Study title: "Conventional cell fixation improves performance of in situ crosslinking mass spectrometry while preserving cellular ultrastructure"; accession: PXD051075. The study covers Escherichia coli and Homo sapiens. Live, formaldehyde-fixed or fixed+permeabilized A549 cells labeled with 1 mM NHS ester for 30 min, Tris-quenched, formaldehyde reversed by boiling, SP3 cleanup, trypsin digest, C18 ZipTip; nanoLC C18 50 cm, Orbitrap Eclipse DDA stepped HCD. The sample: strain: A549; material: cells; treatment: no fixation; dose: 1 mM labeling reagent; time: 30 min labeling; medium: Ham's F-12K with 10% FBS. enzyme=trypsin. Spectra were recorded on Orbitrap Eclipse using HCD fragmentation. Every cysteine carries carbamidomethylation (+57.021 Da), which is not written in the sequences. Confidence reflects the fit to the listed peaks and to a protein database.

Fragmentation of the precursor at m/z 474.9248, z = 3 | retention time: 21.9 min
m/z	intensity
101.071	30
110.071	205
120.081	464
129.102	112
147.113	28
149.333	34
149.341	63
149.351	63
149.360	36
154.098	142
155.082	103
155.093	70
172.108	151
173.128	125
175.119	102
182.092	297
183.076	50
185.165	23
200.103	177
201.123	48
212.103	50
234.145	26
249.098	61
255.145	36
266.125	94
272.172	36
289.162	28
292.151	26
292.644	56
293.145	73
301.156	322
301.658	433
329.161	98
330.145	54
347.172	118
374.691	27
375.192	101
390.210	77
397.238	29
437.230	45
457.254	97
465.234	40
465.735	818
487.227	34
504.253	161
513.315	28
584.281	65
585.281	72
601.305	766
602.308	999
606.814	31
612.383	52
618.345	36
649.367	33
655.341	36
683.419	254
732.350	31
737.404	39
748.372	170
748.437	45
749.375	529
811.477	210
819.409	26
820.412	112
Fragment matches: 147.113: y1, 234.145: y2, 618.345: y5, 606.814: y10^2+, 655.341: y11^2+, 437.230: y11^3+, 129.102: y1-18, 110.071: H immonium
Peptide candidates:
- LPKDDVHAK[Propionyl]ESK (0.30)
Observed mass: 1421.753 Da